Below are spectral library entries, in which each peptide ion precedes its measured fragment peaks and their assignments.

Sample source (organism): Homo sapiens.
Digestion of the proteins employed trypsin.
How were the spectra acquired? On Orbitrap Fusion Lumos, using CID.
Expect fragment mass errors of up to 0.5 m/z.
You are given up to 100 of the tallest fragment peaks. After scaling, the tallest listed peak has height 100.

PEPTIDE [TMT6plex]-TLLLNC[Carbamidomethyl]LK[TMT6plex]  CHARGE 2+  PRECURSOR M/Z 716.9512
230.1=16.4%,287.1=5.3%,303.2=7.3% [a(1)],313.1=3.8%,
331.2=23.3% [b(1)],376.2=39.7% [y(1)],400.3=4.1%,416.3=9.2% [a(2)],
426.2=4.6% [b(2)-H2O],444.3=51.9% [b(2)],447.1=3.6%,450.7=4.5%,
489.4=23.4% [y(2)],505.3=5.6%,507.4=5.9%,529.5=10.8% [a(3)],
535.7=4.4%,557.4=82.3% [b(3)],558.4=3.9% [b(3) M+1],574.3=7.2%,
588.3=4.3%,590.3=7.0%,602.2=4.7%,604.8=3.7%,
609.4=4.5%,625.2=5.1%,631.4=5.1% [y(3)-H2O],636.4=5.5%,
638.4=6.1%,639.3=3.6%,642.5=3.5% [a(4)],644.2=4.5%,
647.5=3.7%,649.4=33.4% [y(3)],652.8=5.6%,655.6=3.7%,
659.6=4.1%,662.9=4.4%,670.5=55.8% [b(4)],671.4=10.4% [b(4) M+1],
672.4=6.5%,675.4=7.7%,684.4=4.1%,685.6=6.0%,
686.5=4.2%,687.6=5.6%,690.3=4.0%,692.5=4.2%,
693.4=5.0%,694.8=35.9%,695.7=22.4%,699.3=5.3%,
700.1=7.1%,705.1=12.8%,706.0=8.6%,708.1=100.0% [p-H2O++],
709.0=3.7%,737.8=5.5%,746.4=8.9% [y(4)-NH3],763.4=78.7% [y(4)],
764.4=4.7% [y(4) M+1],784.5=25.0% [b(5)],788.4=7.9%,801.5=6.1%,
808.4=3.9%,813.8=3.8%,838.6=3.6%,842.9=4.6%,
845.5=5.3%,876.5=82.6% [y(5)],887.3=7.9%,900.4=6.3%,
911.1=4.3%,916.5=4.7% [a(6)],944.5=24.3% [b(6)],966.6=5.1%,
970.4=4.0%,989.5=62.9% [y(6)],990.5=4.6% [y(6) M+1],996.2=4.7%,
997.6=3.8%,1013.5=4.8%,1057.6=27.0% [b(7)],1058.5=3.9% [b(7) M+1],
1075.6=10.3%,1102.6=42.1% [y(7)],1103.6=4.3% [y(7) M+1],1136.5=4.3%,
1203.7=25.6%,1204.6=4.4%,1239.6=3.5%,1257.7=5.1%,
1258.7=5.7%,1259.7=4.2%,1260.7=5.0%,1274.7=41.9%,
1275.7=44.8%,1276.7=17.8%,1277.7=32.0%,1278.6=30.7%
Probability correct: 99%